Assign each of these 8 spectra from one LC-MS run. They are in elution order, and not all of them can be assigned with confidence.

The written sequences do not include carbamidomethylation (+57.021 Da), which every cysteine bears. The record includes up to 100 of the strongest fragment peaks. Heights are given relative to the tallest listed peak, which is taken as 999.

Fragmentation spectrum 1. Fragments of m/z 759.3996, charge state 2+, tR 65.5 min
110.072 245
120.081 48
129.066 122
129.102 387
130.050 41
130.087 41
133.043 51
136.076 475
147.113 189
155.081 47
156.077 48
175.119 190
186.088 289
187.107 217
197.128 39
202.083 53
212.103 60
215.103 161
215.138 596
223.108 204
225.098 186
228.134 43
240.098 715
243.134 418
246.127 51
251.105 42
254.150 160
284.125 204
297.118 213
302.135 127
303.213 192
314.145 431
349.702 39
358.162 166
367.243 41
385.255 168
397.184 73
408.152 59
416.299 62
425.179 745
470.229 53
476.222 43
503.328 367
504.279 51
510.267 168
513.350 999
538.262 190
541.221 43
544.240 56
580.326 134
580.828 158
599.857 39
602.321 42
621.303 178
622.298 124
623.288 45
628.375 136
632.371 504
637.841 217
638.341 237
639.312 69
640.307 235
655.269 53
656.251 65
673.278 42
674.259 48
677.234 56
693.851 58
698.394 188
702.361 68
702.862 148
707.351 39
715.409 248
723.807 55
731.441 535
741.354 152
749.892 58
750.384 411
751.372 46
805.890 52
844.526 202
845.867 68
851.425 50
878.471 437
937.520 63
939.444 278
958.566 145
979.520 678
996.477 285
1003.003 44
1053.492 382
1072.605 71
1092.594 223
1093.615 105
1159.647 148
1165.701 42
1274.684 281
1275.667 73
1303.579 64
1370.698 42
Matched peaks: 129.10 is y1-H2O, 130.09 is y1-NH3, 147.11 is y1, 215.14 is a2, 243.13 is b2, 303.21 is y2, 358.16 is b3, 416.30 is y3, 503.33 is y4, 541.22 is b5-H2O, 580.33 is y10++, 580.83 is y10++ isotope, 632.37 is y5, 637.84 is y11++, 638.34 is y11++ isotope, 655.27 is b6-H2O, 656.25 is b6-NH3, 673.28 is b6, 693.85 is y12-NH3++, 702.36 is y12++, 702.86 is y12++ isotope, 731.44 is y6, 749.89 is prec-H2O++, 750.38 is prec-NH3++, 844.53 is y7, 958.57 is y8, 996.48 is b9-H2O, 1072.61 is y9, 1159.65 is y10, 1274.68 is y11, 1370.70 is b12
Candidate sequences:
- LEDSNNLVESLRK with an M+1 precursor (99%)
PTMs: none; Molecular formula: C63H109N19O24; Calculated mass: 1515.7893 Da; Measured neutral mass: 1516.785 Da (M+1 peak)

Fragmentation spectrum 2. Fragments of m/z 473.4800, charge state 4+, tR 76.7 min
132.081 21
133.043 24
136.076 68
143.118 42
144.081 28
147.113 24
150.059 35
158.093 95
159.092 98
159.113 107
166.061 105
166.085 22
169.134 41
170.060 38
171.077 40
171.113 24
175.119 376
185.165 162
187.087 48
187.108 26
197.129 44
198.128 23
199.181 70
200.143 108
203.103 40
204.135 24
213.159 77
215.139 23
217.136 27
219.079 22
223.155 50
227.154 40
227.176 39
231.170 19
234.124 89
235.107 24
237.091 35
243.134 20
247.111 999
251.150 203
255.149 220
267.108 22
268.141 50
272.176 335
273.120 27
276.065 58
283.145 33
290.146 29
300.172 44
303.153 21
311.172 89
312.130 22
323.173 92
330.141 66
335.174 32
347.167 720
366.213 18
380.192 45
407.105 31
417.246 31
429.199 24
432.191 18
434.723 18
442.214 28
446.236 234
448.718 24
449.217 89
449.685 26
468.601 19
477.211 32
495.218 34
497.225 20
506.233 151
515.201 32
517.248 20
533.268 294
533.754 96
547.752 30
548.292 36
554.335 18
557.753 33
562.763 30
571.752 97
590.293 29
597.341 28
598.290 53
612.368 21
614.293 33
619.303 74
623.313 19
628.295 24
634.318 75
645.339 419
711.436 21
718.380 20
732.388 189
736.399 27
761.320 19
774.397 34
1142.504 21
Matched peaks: 133.04 is C(cam) immonium, 158.09 is y1-NH3, 175.12 is y1, 223.16 is a2, 251.15 is b2, 273.12 is y2-NH3, 290.15 is y2, 303.15 is b5-H2O++, 330.14 is y3-NH3, 347.17 is y3, 380.19 is b3, 407.11 is CDM internal, 446.24 is y4, 448.72 is b7++, 449.22 is b7++ isotope, 477.21 is b4-H2O, 495.22 is b4, 497.23 is b8-H2O++, 506.23 is b8++, 533.27 is y5, 571.75 is b9++, 623.31 is b5, 628.30 is b10++, 634.32 is y6, 736.40 is b6, 1142.50 is b9
Candidate sequences:
- IHEDKLCDMLTSVGDR with an M+2 precursor (99%)
PTMs: only the fixed ones; Molecular formula: C77H129N23O28S2; Calculated mass: 1887.8819 Da; Measured neutral mass: 1889.891 Da (M+2 peak)

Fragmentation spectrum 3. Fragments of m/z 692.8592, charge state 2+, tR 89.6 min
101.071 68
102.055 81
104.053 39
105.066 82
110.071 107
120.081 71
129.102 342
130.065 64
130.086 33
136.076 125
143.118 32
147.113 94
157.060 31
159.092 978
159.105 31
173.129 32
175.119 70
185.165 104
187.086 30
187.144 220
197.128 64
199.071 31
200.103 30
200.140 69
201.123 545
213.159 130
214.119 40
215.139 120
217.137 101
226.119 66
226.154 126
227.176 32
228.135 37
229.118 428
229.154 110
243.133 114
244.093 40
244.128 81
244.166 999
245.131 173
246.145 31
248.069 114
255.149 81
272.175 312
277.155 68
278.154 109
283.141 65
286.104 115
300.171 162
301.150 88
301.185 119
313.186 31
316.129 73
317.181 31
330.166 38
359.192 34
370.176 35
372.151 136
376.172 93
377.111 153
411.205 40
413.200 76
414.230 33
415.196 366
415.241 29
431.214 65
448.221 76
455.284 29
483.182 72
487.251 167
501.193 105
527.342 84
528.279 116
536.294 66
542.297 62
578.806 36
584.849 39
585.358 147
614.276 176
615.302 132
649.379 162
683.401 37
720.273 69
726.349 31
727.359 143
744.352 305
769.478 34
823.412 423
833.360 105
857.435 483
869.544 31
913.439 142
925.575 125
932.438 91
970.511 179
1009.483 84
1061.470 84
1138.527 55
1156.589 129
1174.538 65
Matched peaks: 101.07 is Q immonium, 102.06 is E immonium, 129.10 is y1-H2O, 130.09 is y1-NH3, 147.11 is y1, 159.09 is W immonium, 201.12 is a2, 215.14 is LE-CO internal, 226.15 is y2-H2O, 227.18 is LL internal, 229.12 is b2, 243.13 is LE internal, 244.09 is GAD internal, 244.17 is y2, 272.18 is WL-CO internal, 300.17 is WL internal, 316.13 is EW internal, 359.19 is y3, 372.15 is QGAD internal, 413.20 is y4-NH3, 415.20 is b3, 487.25 is y5, 528.28 is b4, 542.30 is EWLL internal, 578.81 is y10++, 615.30 is y6, 726.35 is y7-H2O, 744.35 is y7, 857.44 is y8, 970.51 is y9, 1156.59 is y10
Candidate sequences:
- VEWLLEQGADPK (99%)
PTMs: none; Molecular formula: C63H97N15O20; Calculated mass: 1383.7034 Da; Precursor mass error: +0.3 ppm; Measured neutral mass: 1383.704 Da

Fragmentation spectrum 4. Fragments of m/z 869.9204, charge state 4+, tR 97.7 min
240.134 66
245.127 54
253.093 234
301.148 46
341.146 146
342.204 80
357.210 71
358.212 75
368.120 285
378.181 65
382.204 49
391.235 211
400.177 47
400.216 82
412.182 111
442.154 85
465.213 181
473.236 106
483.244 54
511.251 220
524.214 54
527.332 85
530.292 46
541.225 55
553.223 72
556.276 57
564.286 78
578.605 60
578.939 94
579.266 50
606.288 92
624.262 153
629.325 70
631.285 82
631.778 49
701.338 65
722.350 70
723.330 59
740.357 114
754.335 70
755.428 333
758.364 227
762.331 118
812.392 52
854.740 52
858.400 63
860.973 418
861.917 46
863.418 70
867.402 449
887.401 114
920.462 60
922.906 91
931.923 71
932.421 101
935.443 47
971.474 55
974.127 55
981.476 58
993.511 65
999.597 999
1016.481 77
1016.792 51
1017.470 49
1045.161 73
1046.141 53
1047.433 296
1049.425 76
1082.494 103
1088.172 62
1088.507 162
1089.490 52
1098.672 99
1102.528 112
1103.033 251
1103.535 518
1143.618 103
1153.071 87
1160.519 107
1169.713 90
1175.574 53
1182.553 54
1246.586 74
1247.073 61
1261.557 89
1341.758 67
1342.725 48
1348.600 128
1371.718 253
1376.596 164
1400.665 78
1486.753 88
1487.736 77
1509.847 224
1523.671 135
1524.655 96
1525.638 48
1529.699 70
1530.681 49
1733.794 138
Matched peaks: 342.20 is b3, 358.21 is PLF internal, 378.18 is y3, 465.21 is y4, 473.24 is PLFD internal, 524.21 is y9++, 564.29 is y5, 578.61 is y15+++, 578.94 is y15+++ isotope, 631.29 is y11++, 701.34 is y6, 722.35 is b14++, 740.36 is y7-H2O, 758.36 is y7, 762.33 is y13++, 858.40 is y15-H2O++, 863.42 is b17-NH3++, 867.40 is y15++, 887.40 is y8, 920.46 is b18++, 922.91 is y16-H2O++, 931.92 is y16++, 932.42 is y16++ isotope, 935.44 is y25+++, 971.47 is b27+++, 1016.48 is y28+++, 1047.43 is y9, 1088.51 is y30+++, 1160.52 is y10, 1246.59 is y22++, 1261.56 is y11, 1376.60 is y12, 1523.67 is y13, 1733.79 is y15
Candidate sequences:
- LVESGADVNVKDTN[+0.9840]GIEPLFDTICEGHVSCAK with an M+1 precursor (50%)
- LVESGADVNVKDTNGIEPLFDTICEGHVSCAK with an M+2 precursor (35%)
- LVESGADVN[+0.9840]VKDTNGIEPLFDTICEGHVSCAK with an M+1 precursor (5%)
Measured neutral mass: 3475.652 Da (M+1 peak)

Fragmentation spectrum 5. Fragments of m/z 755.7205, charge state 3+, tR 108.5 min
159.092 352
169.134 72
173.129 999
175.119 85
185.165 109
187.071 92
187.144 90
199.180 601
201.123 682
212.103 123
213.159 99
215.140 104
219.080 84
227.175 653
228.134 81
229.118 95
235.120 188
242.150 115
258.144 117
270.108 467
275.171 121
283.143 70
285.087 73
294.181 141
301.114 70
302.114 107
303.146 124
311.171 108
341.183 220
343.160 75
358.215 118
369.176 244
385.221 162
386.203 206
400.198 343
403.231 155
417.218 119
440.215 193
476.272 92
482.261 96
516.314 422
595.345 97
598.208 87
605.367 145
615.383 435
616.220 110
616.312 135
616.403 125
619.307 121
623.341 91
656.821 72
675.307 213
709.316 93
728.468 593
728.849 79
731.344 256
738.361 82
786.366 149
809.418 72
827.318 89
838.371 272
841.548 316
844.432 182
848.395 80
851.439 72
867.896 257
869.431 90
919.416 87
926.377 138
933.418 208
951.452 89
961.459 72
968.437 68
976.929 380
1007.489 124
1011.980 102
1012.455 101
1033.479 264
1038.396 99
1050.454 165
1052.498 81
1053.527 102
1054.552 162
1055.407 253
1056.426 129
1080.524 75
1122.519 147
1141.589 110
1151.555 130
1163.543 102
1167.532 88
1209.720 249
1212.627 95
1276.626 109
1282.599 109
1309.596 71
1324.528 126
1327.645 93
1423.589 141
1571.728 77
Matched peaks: 187.07 is b2, 258.14 is y2-NH3, 270.11 is PGD internal, 275.17 is y2, 301.11 is GDQ internal, 311.17 is PNV internal, 343.16 is NVE internal, 369.18 is PGDV internal, 385.22 is y3-H2O, 386.20 is y3-NH3, 403.23 is y3, 440.22 is EPNV internal, 482.26 is PGDVI internal, 516.31 is y4, 595.35 is PGDVIL internal, 598.21 is b6-H2O, 605.37 is y11++, 615.38 is y5, 616.22 is b6, 728.47 is y6, 827.32 is b8, 841.55 is y7, 926.38 is b9, 1038.40 is b10-NH3, 1209.72 is y11, 1324.53 is b13, 1423.59 is b14
Candidate sequences:
- GEGDQEPNVEPGDVILVIQQK with an M+1 precursor (99%)
PTMs: none; Molecular formula: C97H158N26O36; Calculated mass: 2263.1332 Da; Measured neutral mass: 2264.140 Da (M+1 peak)

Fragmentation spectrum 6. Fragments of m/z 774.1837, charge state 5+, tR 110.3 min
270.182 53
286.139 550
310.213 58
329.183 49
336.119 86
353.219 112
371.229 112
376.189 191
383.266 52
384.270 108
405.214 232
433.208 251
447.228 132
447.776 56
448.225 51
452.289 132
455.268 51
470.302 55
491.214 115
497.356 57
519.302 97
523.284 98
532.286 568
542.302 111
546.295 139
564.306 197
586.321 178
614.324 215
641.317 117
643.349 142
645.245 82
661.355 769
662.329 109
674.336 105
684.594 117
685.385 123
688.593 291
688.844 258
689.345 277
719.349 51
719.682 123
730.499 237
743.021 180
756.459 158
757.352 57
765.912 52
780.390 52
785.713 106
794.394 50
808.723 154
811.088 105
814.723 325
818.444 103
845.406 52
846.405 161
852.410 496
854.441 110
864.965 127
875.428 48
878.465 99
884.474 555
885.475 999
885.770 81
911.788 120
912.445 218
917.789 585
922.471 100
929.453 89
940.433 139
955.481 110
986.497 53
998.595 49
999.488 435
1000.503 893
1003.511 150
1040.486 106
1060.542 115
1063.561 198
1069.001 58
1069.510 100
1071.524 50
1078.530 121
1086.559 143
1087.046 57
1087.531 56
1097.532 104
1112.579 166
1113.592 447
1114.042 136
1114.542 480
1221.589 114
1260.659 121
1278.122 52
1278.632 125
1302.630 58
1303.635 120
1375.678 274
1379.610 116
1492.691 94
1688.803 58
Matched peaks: 310.21 is PVL internal, 329.18 is LSQ internal, 353.22 is b4-H2O, 371.23 is b4, 376.19 is IFD internal, 433.21 is IFDG internal, 452.29 is b5-H2O, 470.30 is b5, 523.28 is y10-H2O++, 532.29 is y10++, 685.39 is b7, 719.35 is y19+++, 719.68 is y19+++ isotope, 743.02 is y20+++, 785.71 is y21+++, 814.72 is y22+++, 852.41 is y23+++, 912.45 is b9-NH3, 917.79 is y25+++, 929.45 is b9, 955.48 is y17++, 986.50 is b10, 1063.56 is y10, 1069.51 is y19-H2O++, 1078.53 is y19++, 1097.53 is b11-NH3, 1114.04 is y20++, 1114.54 is b11, 1221.59 is y22++, 1278.12 is y23++, 1278.63 is y23++ isotope
Candidate sequences:
- LVASVSQEDGQPVLSQAMDEADRIFDGPTARPEAHK with an M+2 precursor (90%)
PTMs: none; Molecular formula: C164H262N48O58S; Calculated mass: 3863.8748 Da; Measured neutral mass: 3865.882 Da (M+2 peak)

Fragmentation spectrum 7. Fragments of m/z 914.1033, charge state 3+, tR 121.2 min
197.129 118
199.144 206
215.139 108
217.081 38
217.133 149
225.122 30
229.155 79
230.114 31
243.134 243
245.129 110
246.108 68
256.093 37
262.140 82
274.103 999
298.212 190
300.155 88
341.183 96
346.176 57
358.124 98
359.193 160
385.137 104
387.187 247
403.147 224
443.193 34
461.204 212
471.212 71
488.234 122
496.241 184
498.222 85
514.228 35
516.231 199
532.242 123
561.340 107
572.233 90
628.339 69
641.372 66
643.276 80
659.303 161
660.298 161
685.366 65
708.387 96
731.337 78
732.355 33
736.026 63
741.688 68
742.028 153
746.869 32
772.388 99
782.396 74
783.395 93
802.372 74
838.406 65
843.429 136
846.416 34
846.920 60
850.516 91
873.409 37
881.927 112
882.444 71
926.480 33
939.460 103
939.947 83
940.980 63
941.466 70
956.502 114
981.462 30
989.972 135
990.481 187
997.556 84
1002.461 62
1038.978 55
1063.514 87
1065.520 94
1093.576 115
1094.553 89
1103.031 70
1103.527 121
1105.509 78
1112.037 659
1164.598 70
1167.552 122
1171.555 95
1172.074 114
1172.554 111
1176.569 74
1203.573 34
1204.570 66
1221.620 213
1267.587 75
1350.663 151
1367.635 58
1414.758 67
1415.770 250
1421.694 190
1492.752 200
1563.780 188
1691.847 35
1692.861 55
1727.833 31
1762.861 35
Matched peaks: 215.14 is EI-CO internal, 217.08 is TD internal, 217.13 is PF-CO internal, 225.12 is EI-H2O internal, 243.13 is EI internal, 245.13 is PF internal, 246.11 is a3, 256.09 is b3-H2O, 262.14 is y2, 274.10 is b3, 298.21 is LAL internal, 300.16 is GEI internal, 346.18 is PFT internal, 359.19 is a4, 387.19 is b4, 461.20 is PFTD internal, 488.23 is a5, 496.24 is y4, 498.22 is b5-H2O, 516.23 is b5, 532.24 is PFTDA internal, 659.30 is y5, 660.30 is PFTDAQ internal, 746.87 is y14++, 772.39 is y6, 782.40 is y15++, 843.43 is y7, 846.42 is y16++, 846.92 is y16++ isotope, 881.93 is y17++, 939.46 is y18++, 939.95 is b19-NH3++, 956.50 is y8, 981.46 is y19-NH3++, 989.97 is y19++, 990.48 is y19++ isotope, 1063.51 is y20++, 1093.58 is y9, 1103.03 is y21-H2O++, 1103.53 is y21-NH3++, 1112.04 is y21++, 1164.60 is y10, 1167.55 is y22-H2O++, 1176.57 is y22++, 1221.62 is y11, 1350.66 is y12, 1421.69 is y13, 1492.75 is y14, 1563.78 is y15, 1691.85 is y16, 1692.86 is y16 isotope, 1762.86 is y17
Candidate sequences:
- SGEIEPFTDAQAAAEGAHLALYSFDK with an M+2 precursor (99%)
PTMs: none; Molecular formula: C122H180N30O42; Calculated mass: 2737.2871 Da; Measured neutral mass: 2739.288 Da (M+2 peak)

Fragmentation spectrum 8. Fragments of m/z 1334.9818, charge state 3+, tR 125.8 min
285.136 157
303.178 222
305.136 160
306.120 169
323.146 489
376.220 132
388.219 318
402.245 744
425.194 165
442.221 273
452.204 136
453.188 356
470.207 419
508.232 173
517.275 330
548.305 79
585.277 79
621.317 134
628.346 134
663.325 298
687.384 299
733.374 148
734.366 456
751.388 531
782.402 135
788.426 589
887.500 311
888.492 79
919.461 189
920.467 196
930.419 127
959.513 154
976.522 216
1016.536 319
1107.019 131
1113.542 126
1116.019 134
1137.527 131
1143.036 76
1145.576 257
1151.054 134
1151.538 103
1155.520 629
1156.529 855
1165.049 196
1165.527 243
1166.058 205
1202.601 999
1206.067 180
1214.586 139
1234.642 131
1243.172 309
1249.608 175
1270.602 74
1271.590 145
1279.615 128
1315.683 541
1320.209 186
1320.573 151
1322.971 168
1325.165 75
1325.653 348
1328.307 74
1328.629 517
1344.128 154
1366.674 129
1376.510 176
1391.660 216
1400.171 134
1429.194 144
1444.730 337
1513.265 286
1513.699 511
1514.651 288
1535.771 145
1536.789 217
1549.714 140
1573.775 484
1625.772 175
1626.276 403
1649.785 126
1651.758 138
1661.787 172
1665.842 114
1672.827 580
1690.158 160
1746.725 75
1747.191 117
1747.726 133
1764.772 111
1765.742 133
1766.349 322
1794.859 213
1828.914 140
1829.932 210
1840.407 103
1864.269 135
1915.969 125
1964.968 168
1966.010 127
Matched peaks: 285.14 is HF internal, 303.18 is y3, 305.14 is b3-H2O, 306.12 is b3-NH3, 323.15 is b3, 402.25 is y4, 442.22 is a4, 452.20 is b4-H2O, 453.19 is b4-NH3, 470.21 is b4, 517.28 is y5, 663.33 is b6-NH3, 687.38 is y7, 733.37 is b7-H2O, 734.37 is b7-NH3, 751.39 is b7, 788.43 is y8, 887.50 is y9, 959.51 is b9-NH3, 976.52 is b9, 1016.54 is y10, 1107.02 is b20-NH3++, 1145.58 is y11, 1156.53 is b21-NH3++, 1165.05 is b21++, 1202.60 is y12, 1206.07 is b22-NH3++, 1214.59 is b22++, 1270.60 is b23-NH3++, 1315.68 is y13, 1328.31 is prec-H2O+++, 1328.63 is prec-NH3+++, 1391.66 is b25-NH3++, 1400.17 is b25++, 1444.73 is y14, 1573.78 is y15, 1625.77 is y30++, 1626.28 is y30++ isotope, 1672.83 is y16, 1766.35 is y33++, 1828.91 is y18, 1829.93 is y18 isotope, 1915.97 is y19
Candidate sequences:
- QGHFPLAPKPPYVCGFECSGVVEELGEEVTGIDVGAR with an M+2 precursor (99%)
PTMs: only the fixed ones; Molecular formula: C177H270N46O56S2; Calculated mass: 3999.9135 Da; Measured neutral mass: 4001.924 Da (M+2 peak)

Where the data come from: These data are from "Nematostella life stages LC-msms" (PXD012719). Source organism: Nematostella vectensis. The protease here was trypsin. MS2 spectra: HCD, acquired on Q Exactive.